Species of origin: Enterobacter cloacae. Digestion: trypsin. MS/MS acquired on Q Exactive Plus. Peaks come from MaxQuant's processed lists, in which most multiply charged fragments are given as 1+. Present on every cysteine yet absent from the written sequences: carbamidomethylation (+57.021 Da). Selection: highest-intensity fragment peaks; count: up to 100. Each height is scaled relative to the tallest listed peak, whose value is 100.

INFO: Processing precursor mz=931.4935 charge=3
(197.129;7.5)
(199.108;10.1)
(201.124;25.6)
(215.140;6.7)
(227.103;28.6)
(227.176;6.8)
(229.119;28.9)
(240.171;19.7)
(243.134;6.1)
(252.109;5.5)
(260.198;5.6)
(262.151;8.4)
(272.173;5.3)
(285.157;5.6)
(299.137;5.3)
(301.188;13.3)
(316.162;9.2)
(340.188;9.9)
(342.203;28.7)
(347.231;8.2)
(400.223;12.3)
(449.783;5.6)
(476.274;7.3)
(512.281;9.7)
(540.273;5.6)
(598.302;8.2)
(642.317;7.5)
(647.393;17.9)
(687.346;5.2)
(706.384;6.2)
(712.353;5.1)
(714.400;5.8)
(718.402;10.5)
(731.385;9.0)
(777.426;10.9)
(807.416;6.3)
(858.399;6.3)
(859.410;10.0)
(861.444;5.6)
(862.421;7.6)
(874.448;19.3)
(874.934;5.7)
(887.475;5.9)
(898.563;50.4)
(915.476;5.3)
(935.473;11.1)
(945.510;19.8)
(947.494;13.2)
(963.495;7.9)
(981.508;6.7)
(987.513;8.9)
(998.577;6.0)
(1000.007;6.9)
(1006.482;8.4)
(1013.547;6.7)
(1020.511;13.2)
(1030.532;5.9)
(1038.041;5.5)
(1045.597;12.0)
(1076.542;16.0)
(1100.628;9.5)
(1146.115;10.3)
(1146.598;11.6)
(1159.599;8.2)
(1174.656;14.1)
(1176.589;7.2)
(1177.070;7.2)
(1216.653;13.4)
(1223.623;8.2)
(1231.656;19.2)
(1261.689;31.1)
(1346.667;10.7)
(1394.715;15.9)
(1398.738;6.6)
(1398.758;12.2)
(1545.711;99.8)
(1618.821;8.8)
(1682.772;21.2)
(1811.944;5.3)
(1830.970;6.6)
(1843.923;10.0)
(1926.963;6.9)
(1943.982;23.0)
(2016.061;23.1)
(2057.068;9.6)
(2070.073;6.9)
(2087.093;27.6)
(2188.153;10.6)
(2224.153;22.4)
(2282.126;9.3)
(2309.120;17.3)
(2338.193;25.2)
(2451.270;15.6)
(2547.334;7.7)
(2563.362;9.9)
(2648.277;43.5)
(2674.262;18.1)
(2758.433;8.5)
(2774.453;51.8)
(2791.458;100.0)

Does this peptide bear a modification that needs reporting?
Nope.

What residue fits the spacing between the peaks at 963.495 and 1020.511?
A difference of 57.016 is observed; it matches glycine (G), residue mass 57.021.

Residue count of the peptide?
Length: 24 residues.

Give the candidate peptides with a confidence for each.
DILLNHAWGLFNHSELTLLEESLK, 99%

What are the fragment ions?
201.124: a2, 229.119: b2, 260.198: y2, 342.203: b3, 347.231: y3, 476.274: y4, 706.384: b6, 718.402: y6, 777.426: b7, 874.448: b15^2, 915.476: y16^2, 945.510: b8-H2O, 963.495: b8, 981.508: b17^2, 1000.007: y17-NH3^2, 1020.511: b9, 1038.041: b18^2, 1045.597: y9, 1174.656: y10, 1223.623: b21^2, 1261.689: y11, 1394.715: b12, 1398.738: y12, 1618.821: b14, 1811.944: y16-H2O, 1843.923: b16-NH3, 1943.982: b17-H2O, 2016.061: y17, 2057.068: b18-H2O, 2070.073: y18-NH3, 2087.093: y18, 2188.153: b19, 2224.153: y19, 2338.193: y20, 2451.270: y21, 2547.334: y22-NH3